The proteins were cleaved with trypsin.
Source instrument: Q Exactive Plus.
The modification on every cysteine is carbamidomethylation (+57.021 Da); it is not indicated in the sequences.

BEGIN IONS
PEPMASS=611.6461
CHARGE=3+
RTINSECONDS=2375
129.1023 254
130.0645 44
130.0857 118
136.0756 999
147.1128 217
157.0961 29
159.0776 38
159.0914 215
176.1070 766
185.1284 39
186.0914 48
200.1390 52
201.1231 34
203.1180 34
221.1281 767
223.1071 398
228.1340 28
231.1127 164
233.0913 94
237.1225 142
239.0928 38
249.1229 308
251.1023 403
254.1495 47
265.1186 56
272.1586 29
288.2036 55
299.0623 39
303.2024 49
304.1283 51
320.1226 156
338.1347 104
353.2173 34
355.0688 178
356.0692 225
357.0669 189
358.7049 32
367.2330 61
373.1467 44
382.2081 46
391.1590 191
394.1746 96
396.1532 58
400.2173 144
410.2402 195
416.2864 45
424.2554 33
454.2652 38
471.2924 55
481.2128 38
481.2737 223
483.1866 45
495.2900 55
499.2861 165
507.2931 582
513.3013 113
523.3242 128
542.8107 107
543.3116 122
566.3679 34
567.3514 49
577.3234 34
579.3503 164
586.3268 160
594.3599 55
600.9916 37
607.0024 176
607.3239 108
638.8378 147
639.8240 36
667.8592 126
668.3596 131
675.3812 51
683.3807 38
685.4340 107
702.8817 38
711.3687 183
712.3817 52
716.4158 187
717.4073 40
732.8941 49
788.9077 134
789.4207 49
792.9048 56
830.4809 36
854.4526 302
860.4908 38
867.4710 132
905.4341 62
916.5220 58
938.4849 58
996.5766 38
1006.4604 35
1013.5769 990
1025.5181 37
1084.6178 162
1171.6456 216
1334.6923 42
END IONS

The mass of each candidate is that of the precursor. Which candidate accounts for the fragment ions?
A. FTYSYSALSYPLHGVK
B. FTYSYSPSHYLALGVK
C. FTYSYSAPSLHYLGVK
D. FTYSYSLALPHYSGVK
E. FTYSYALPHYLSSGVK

FTYSYSAPSLHYLGVK, labeled C. b and y ions with a match: 13 for A, 12 for B, 16 for C, 11 for D and 9 for E.

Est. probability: 99%
Fragment ions: y1-H2O (129.1023), y1-NH3 (130.0857), imm Y (136.0756), y1 (147.1128), internal-GV (157.0961), internal-SA (159.0776), internal-SL (201.1231), a2 (221.1281), internal-YS-CO (223.1071), b2-H2O (231.1127), internal-YS-H2O (233.0913), internal-TY-CO (237.1225), b2 (249.1229), internal-YS (251.1023), internal-TY (265.1186), y3 (303.2024), internal-SYS-H2O (320.1226), internal-SYS (338.1347), y6^2 (358.7049), b3-H2O (394.1746), y4 (416.2864), b4-H2O (481.2128), y9^2 (507.2931), y10^2 (542.8107), y10^2+i (543.3116), y11-H2O^2 (577.3234), y5 (579.3503), y11^2 (586.3268), y12^2 (667.8592), y12^2+i (668.3596), y13^2 (711.3687), y14^2 (792.9048), y8 (916.5220), y9 (1013.5769), y10 (1084.6178), y11 (1171.6456)